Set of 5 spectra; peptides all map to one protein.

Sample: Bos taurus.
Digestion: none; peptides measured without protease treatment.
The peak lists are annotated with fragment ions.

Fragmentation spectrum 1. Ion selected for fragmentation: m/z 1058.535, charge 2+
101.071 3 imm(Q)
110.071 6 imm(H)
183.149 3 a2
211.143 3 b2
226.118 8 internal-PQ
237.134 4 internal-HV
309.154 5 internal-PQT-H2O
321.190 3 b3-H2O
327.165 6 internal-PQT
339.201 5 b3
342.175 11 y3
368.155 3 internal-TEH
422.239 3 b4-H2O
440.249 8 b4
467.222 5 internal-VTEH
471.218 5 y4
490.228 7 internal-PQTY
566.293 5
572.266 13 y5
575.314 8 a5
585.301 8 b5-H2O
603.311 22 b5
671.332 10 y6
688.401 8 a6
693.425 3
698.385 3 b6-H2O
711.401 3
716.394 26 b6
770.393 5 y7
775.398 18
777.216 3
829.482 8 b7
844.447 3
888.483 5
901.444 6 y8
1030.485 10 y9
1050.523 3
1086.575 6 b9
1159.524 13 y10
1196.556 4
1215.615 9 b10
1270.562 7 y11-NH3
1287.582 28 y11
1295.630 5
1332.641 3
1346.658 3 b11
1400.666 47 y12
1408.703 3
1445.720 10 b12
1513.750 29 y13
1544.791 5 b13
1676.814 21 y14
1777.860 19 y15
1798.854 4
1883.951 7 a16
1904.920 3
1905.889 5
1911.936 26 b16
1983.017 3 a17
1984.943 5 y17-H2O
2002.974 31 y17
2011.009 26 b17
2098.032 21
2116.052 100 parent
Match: LPQTYIIQEEMVVTEHVS (near certain)

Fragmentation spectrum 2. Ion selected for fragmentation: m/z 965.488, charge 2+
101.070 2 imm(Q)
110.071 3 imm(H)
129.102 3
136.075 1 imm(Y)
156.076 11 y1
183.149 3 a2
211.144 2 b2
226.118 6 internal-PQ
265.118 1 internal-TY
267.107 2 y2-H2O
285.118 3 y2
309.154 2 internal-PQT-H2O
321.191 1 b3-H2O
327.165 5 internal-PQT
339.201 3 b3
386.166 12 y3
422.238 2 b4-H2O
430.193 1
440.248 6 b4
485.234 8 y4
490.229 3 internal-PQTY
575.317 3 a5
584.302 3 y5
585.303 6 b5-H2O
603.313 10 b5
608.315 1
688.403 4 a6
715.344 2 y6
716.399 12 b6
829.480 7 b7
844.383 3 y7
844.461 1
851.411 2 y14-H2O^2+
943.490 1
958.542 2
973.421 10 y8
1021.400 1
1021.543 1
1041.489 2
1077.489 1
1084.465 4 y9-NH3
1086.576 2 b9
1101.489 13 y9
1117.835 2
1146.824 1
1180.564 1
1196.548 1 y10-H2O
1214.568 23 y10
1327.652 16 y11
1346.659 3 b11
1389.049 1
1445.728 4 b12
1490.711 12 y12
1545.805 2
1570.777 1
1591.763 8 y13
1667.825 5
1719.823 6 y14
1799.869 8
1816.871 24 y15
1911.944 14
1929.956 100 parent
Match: LPQTYIIQEEMVVTEH (near certain)

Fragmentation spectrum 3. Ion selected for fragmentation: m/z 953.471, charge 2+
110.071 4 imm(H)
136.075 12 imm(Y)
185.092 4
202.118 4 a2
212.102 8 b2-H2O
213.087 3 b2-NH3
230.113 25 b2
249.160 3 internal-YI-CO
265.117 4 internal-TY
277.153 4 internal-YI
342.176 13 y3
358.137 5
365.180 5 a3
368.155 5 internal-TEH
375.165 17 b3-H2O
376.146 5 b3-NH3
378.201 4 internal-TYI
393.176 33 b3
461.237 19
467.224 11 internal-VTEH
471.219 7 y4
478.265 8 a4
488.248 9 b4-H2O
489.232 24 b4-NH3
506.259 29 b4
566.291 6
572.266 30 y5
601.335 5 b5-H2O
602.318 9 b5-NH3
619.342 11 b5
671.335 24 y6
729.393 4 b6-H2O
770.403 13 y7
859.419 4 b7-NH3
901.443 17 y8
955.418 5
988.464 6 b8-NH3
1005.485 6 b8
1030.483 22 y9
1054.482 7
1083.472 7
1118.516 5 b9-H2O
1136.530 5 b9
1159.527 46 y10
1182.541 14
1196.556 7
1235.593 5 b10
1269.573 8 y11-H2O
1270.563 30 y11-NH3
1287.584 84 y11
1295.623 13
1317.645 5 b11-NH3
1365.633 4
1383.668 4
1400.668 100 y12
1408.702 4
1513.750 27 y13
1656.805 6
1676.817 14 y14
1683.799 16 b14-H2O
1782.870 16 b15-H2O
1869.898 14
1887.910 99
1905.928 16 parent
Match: QTYIIQEEMVVTEHVS (near certain)

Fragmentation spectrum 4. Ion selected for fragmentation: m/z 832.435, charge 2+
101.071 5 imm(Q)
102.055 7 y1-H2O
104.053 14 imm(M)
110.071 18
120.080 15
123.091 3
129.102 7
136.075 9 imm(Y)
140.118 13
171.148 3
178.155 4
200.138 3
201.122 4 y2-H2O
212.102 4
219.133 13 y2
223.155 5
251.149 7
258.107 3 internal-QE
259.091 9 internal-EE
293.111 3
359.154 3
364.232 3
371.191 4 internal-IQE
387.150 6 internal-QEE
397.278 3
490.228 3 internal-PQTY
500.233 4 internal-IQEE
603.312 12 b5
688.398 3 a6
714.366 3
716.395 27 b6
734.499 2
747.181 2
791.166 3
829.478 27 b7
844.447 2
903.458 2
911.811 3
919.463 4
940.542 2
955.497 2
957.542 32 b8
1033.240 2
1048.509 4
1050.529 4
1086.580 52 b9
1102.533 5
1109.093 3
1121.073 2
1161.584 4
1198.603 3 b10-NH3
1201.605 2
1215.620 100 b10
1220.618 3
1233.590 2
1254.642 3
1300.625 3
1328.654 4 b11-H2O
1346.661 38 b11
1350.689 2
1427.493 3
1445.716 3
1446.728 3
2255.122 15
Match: LPQTYIIQEEMVVT (near certain)

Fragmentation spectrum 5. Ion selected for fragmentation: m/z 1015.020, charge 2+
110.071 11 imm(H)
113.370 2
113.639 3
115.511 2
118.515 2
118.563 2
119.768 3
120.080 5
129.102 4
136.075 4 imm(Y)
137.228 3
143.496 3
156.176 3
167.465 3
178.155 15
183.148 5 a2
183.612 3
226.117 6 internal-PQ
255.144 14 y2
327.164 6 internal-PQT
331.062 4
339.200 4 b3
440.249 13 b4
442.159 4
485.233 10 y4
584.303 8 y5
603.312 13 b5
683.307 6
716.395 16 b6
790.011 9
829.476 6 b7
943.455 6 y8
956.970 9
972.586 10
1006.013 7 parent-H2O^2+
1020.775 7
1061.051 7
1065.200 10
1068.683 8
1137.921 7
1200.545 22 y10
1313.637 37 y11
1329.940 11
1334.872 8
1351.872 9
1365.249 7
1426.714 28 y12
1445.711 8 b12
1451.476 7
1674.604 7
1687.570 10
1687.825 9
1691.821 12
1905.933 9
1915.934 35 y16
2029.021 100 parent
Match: LPQTYIIQEEMVVTEHV (near certain)

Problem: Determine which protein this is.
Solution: Integral membrane protein 2C (ITM2C, A2VDN0).

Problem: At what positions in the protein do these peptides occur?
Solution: LPQTYIIQEEMVVT (196-209), LPQTYIIQEEMVVTEH (196-211), LPQTYIIQEEMVVTEHV (196-212), LPQTYIIQEEMVVTEHVS (196-213), QTYIIQEEMVVTEHVS (198-213).

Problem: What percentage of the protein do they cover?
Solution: The covered part amounts to 18 of 271 residues (7%).